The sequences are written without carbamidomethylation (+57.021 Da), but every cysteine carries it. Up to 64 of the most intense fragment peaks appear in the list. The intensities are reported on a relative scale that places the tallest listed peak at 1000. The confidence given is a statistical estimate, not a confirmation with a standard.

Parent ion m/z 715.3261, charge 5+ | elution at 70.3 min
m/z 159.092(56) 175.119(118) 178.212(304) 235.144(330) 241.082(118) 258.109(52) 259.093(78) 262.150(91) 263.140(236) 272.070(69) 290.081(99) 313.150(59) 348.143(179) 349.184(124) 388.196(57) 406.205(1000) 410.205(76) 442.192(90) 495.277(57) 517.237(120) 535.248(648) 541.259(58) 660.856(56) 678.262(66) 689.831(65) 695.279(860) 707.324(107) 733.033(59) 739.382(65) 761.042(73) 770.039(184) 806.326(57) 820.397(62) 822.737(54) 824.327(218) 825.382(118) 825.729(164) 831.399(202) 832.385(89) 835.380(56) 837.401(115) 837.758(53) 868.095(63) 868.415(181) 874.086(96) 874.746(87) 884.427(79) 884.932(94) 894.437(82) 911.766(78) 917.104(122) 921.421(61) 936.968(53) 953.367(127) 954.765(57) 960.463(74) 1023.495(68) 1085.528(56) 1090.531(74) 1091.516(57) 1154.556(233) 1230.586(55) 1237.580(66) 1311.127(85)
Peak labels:
175.119,y1
262.150,y2
349.184,y3
406.205,y4
535.248,y5
695.279,y6
348.143,y6 2+
824.327,y7
953.367,y8
263.140,b2
410.205,b3
820.397,b12 2+
884.427,b13 2+
1090.531,b16 2+
1154.556,b17 2+
770.039,b17 3+
831.399,b19 3+
874.086,b20 3+
917.104,b21 3+
388.196,y4-H2O
517.237,y5-H2O
1237.580,b19-H2O 2+
235.144,a2
241.082,EE-H2O internal
258.109,QE internal
259.093,EE internal
272.070,EC-H2O internal
290.081,EC internal
313.150,QPS internal
442.192,PSQE internal
159.092,immonium W
884.932,b13 2+ 13C
Peptide call: VYFFKGKQYWEYQFQHQPSQEECEGSSR (secure)
Modifications: only the fixed ones
Molecular formula: C162H222N42O49S
Calculated mass: 3571.5892 Da
Precursor mass error: +1.4 ppm
Share of listed intensity explained: 69%
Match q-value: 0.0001
Source protein: Vitronectin (VTN, F6SSW9)
Position in protein: 240-267
Measured neutral mass: 3571.594 Da

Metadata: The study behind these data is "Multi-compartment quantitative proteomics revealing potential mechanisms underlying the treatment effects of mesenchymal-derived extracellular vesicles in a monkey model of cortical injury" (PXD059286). The analysed material came from Macaca mulatta. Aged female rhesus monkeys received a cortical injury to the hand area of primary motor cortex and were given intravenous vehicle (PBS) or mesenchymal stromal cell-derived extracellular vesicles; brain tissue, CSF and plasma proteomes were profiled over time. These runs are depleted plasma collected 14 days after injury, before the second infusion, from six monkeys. The sample: material: depleted plasma; health: cortical injury of primary motor cortex; time: 14 days after injury (before second infusion). Protease: trypsin. How were the spectra acquired? On Orbitrap Fusion Lumos, using HCD.